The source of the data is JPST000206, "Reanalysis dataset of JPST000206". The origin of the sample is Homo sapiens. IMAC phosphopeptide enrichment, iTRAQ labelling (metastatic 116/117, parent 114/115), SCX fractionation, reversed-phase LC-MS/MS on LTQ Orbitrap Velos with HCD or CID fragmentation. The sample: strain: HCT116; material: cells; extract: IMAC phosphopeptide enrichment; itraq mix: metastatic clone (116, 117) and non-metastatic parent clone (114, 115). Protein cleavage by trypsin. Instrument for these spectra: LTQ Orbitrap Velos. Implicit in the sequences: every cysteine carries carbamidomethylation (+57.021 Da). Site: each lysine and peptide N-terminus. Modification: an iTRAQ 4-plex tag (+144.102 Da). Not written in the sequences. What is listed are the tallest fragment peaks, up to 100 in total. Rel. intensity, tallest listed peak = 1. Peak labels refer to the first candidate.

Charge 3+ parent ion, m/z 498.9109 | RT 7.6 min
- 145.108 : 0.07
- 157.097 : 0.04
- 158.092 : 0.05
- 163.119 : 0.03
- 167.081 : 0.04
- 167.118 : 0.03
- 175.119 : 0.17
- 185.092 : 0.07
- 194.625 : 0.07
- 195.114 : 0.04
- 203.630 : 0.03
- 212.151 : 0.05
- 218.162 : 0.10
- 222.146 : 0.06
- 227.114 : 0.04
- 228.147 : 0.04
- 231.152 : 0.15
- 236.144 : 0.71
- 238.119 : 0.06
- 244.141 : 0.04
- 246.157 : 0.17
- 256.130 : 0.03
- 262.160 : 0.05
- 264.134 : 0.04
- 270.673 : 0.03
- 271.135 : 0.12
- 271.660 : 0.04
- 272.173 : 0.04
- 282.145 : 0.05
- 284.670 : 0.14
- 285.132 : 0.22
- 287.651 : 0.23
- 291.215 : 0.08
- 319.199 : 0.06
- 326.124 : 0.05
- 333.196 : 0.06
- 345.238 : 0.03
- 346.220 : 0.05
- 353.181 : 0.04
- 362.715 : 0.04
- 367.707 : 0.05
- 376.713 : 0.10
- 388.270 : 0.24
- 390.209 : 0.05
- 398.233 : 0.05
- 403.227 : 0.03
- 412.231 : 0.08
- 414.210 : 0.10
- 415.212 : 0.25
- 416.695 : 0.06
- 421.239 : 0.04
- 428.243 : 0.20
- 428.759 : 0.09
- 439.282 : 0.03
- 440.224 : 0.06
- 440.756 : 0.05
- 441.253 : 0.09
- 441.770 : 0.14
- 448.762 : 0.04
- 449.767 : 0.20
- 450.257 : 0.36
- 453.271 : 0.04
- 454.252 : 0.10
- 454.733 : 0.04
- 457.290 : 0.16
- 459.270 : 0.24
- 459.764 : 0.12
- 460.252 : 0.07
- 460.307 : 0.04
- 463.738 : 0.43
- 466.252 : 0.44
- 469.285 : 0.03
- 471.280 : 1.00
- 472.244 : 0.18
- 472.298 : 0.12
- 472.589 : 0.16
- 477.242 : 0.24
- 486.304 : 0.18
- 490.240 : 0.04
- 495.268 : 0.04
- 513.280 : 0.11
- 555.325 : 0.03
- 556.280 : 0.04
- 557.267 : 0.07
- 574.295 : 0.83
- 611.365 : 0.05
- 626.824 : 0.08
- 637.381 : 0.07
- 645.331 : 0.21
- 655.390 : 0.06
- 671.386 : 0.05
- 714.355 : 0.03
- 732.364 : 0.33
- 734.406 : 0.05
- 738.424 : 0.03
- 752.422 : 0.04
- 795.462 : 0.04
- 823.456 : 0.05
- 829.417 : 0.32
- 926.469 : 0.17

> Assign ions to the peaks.
cleaved tag 145.108
PS-CO internal 157.097
y1-NH3 158.092
PS-H2O internal 167.081
PP-CO internal 167.118
y1 175.119
PS internal 185.092
b2^2 194.625
PP internal 195.114
b3-H3PO4^2 236.144
PSA-H2O internal 238.119
y2-H2O 244.141
PSA internal 256.130
PPS-H2O internal 264.134
PPS internal 282.145
b4-H3PO4^2 284.670
b3^2 285.132
y5^2 287.651
b5-H3PO4^2 333.196
PPSA internal 353.181
b6-H3PO4^2 376.713
y3 390.209
b7-H3PO4^2 412.231
y8^2 415.212
b6-H2O^2 416.695
y9-H2O^2 454.733
y9^2 463.738
precursor-H3PO4^3 466.252
b3-H3PO4 471.280
y4 477.242
y5-H2O 556.280
y5-NH3 557.267
y5 574.295
y6 645.331
y7-H2O 714.355
y7 732.364
b6-H3PO4 752.422
b7-H3PO4 823.456
y8 829.417
y9 926.469

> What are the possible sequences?
SRT[+79.9663]PPSAPSQSR
Estimated confidence: 98%

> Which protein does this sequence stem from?
Serine/arginine repetitive matrix protein 2 (SRRM2, Q9UQ35), residues 2407 to 2418.